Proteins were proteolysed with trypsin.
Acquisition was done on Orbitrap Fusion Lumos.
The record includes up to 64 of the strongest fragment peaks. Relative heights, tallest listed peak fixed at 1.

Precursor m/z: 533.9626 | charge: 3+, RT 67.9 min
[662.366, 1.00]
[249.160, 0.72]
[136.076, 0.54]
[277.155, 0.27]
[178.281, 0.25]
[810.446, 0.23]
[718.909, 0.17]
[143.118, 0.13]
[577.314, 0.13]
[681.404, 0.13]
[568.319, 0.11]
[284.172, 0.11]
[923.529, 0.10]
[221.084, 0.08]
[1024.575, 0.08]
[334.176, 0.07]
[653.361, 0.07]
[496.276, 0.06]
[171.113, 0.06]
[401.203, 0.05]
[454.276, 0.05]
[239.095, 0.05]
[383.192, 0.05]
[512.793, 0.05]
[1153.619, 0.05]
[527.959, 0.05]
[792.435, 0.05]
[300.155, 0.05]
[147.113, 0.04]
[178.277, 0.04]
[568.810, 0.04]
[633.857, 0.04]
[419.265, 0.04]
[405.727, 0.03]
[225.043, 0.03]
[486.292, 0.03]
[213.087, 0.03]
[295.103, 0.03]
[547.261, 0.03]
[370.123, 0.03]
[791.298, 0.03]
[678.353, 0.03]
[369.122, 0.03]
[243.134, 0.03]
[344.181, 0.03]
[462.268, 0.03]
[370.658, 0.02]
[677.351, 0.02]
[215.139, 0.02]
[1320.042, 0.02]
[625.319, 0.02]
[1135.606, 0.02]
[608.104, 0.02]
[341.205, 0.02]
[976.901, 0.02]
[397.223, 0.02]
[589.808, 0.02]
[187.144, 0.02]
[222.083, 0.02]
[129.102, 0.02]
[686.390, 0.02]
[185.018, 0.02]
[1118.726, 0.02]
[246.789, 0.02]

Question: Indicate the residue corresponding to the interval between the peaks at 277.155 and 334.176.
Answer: The distance between the peaks is 57.021, which fits the residue mass of glycine (G), 57.021.

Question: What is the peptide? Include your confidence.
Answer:
#1 YLGIETLEINGIHK, 0.99

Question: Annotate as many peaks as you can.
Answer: 129.102 y1-H2O+, 136.076 immonium Y, 143.118 internal-LG-CO, 147.113 y1+, 171.113 internal-LG, 187.144 internal-TL-CO, 215.139 internal-TL, 243.134 internal-IE, 249.160 a2+, 277.155 b2+, 284.172 y2+, 300.155 internal-GIE, 334.176 b3+, 341.205 y6++, 344.181 internal-IET, 401.203 internal-GIET, 405.727 y7++, 454.276 y4+, 462.268 y8++, 512.793 y9++, 527.959 prec-H2O+++, 568.319 y5+, 577.314 y10++, 633.857 y11++, 653.361 y12-H2O++, 662.366 y12++, 677.351 b6+, 681.404 y6+, 718.909 y13++, 792.435 y7-H2O+, 810.446 y7+, 923.529 y8+, 1024.575 y9+, 1135.606 y10-H2O+, 1153.619 y10+

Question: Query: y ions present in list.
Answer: y1, y2, y4, y5, y6, y7, y8, y9, y10, y11, y12 and y13.

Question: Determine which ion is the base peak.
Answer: The peak at m/z 662.366 is y12++: the last 12 residues (GIETLEINGIHK), charge 2+.